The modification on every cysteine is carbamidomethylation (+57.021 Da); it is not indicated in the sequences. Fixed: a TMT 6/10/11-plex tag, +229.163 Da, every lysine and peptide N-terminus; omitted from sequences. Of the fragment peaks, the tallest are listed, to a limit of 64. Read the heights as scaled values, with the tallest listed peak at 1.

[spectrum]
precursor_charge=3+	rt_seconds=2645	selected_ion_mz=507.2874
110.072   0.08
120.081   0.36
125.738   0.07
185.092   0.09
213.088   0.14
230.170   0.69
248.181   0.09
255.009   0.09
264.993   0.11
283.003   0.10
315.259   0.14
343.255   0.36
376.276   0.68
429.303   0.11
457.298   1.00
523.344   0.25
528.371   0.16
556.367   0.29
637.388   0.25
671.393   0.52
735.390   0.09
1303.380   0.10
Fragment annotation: y1 +K 376.28, y2 +F 523.34, y3 +N 637.39, b1 +L 343.26, b2 +N 457.30, b3 +V 556.37, b4 +D 671.39, y4-NH3 735.39, a1 315.26, a2 429.30, a3 528.37, int. DP-CO 185.09, int. DP 213.09, imm(F) 120.08, tag ion 230.17
Best hit: LNVDPDNFK (confidence 0.99)
Calculated monoisotopic mass: 1518.8448 Da; Precursor mass error: -2.9 ppm; Matched intensity: 89%; Protein match: Hemoglobin, beta adult 2 (hbba2, Q6ZM12); Observed mass: 1518.840 Da; Order not fixed by the main ion series: P5-D6

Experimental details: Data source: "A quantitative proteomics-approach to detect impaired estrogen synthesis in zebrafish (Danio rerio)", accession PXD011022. The sample originates from Danio rerio. Sample conditions: material: testis; time: 21 days exposure. Enzymatic digestion was performed using trypsin. Data were collected on Q Exactive.